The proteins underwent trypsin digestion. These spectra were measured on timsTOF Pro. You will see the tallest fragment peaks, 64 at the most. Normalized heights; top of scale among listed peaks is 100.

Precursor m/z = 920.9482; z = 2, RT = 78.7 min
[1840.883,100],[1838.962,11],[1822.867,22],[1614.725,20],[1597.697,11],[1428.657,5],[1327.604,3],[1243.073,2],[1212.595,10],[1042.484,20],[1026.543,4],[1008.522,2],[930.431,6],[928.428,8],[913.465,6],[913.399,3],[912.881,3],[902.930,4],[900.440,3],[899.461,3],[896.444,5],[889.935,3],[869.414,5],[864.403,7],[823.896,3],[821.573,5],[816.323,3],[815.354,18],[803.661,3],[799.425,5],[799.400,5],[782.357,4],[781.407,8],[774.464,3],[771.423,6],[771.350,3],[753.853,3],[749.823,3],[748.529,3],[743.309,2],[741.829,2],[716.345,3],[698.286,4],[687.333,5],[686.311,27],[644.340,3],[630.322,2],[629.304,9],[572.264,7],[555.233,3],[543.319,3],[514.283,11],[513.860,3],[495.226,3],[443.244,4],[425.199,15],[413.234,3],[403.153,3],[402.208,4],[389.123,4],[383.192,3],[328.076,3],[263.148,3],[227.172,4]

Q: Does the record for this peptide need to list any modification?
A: No reportable modification.

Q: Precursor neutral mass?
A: M = (m/z − 1.00728) × 2 = 1839.882 Da.

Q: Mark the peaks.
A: precursor (1840.883), y5 (686.311), y8 (1042.484), y14 (1614.725), y6 (815.354), y3 (425.199), y14-NH3 (1597.697), b5 (514.283), y10 (1212.595), b6 (629.304), b8-H2O (781.407), y7 (928.428), y15^2 (864.403), y4 (572.264), b9 (913.465), a8 (771.423), b9-NH3 (896.444), b8 (799.425), y12 (1428.657), b2 (227.172), b10 (1026.543), y11 (1327.604), b4 (413.234), y4-NH3 (555.233), b10-H2O (1008.522)

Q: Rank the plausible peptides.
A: LLADTDGLNLENFYDK [0.99]

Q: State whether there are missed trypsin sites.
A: Missed cleavages: none.

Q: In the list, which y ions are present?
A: y3, y4, y5, y6, y7, y8, y10, y11, y12, y14 and y15.

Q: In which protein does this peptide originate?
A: Calmegin (CLGN, Q3SYT6), residues 154 to 169; it is shared, with other genes numbering 1.

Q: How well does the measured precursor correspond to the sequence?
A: The theoretical m/z is 920.9518, which gives an error of -3.9 ppm.